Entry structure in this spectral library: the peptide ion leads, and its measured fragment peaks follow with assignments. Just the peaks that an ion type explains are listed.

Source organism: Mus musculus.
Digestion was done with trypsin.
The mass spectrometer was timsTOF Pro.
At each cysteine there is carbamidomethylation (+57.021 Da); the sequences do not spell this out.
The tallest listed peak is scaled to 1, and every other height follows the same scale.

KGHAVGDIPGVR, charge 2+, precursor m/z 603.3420
1205.676:1.00[precursor] 1020.566:0.06[y10] 713.390:0.04[y7]
812.461:0.04[y8] 541.346:0.04[y5] 883.497:0.04[y9]
665.336:0.02[b7] 1077.580:0.02[y11] 493.293:0.02[b5]
595.341:0.02[precursor-18(2+) 2nd isotope] 594.839:0.01[precursor-18(2+) isotope] 594.333:0.01[precursor-18(2+)]
323.181:0.01[b3]
Posterior probability: 99%